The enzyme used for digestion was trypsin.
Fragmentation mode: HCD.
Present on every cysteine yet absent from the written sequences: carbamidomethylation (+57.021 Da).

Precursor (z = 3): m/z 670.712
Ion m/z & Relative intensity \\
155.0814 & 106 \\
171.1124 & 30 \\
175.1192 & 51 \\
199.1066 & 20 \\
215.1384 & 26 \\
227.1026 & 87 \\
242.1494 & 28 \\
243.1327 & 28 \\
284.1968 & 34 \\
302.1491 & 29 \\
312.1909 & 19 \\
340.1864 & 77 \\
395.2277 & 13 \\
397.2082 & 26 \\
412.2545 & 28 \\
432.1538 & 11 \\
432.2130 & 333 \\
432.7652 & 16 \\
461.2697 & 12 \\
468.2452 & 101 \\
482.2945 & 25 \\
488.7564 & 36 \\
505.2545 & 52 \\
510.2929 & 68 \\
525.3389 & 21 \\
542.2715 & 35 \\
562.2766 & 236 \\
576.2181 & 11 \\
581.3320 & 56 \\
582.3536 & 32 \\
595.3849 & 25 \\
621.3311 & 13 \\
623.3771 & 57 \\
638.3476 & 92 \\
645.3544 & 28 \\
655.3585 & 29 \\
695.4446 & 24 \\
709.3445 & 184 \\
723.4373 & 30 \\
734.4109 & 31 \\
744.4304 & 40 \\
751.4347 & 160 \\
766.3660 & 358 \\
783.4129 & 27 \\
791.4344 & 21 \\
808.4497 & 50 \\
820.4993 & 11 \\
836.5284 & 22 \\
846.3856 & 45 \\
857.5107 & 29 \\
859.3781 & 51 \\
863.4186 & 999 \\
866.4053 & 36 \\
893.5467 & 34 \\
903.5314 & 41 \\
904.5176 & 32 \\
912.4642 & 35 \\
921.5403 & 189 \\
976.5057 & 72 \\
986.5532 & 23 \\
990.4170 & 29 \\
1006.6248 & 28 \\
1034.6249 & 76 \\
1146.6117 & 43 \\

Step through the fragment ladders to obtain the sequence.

Precursor (3+) at m/z 670.712: neutral mass 2009.114 Da.

Starting from water plus a proton (19.018), the y series reads from the C-terminus:
y1 175.1192: +156.1014 = R
y 505.2545: +330.1353 = a stretch that the mass alone does not identify
y 562.2766: +57.0221 = G
y 709.3445: +147.0679 = F
y 766.3660: +57.0215 = G
y 863.4186: +97.0526 = P
y 976.5057: +113.0871 = L/I
y 1146.6117: +170.1060 = possibly A + V, or G + L/I
From the last y ion to the intact peptide (MH+): 863.51 = a stretch that the mass alone does not identify

Start at 1.007 (a proton) and follow the b series from the N-terminus:
b2 171.1124: +170.1051 = possibly A + V, or G + L/I
b3 284.1968: +113.0844 = L/I
b5 510.2929: +226.0961 = possibly E + P
b6 623.3771: +113.0842 = L/I
b7 751.4347: +128.0576 = Q
b9 921.5403: +170.1056 = possibly A + V, or G + L/I
b10 1034.6249: +113.0846 = L/I

The complement of y 1146.6117 lies 113.08 from b 751.4347: L/I
The complement of y 1146.6117 lies 57.02 from b 921.5403: G

That gives <gap 170.1051>L<gap 226.0961>LQLGLLPGFG<gap 330.1353>R; these steps do not settle the rest. Each L may be isoleucine.

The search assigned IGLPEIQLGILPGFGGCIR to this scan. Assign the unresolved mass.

170.1051 = IG (calculated 170.106)
226.0961 = PE (calculated 226.095)
330.1353 = GC[Carbamidomethyl]I (calculated 330.136)
Its calculated mass is 2009.113 Da, and the precursor gives 2009.114.

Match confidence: 0.99
Annotation: 155.08: int. PG; 171.11: b2; 175.12: y1; 199.11: int. PE-28; 227.10: int. PE; 242.15: int. IQ; 284.20: b3; 302.15: int. PGF; 340.19: int. LPE; 397.21: int. GLPE; 412.25: int. IQLG; 432.21: y8^2; 468.25: int. PEIQ; 482.29: a5; 488.76: y9^2; 505.25: y4; 510.29: b5; 562.28: y5; 581.33: int. PEIQL; 595.38: a6; 623.38: b6; 638.35: int. PEIQLG; 709.34: y6; 723.44: a7; 734.41: b7-17; 751.43: b7; 766.37: y7; 846.39: y8-17; 863.42: y8; 893.55: a9; 903.53: b9-18; 904.52: b9-17; 921.54: b9; 976.51: y9; 1006.62: a10; 1034.62: b10; 1146.61: y11
Probably mixed in: ELLELVELEVR, 2+, precursor 671.39. Ions: 243.13: b2; 645.35: y5; 744.43: y6; 857.51: y7; 986.55: y8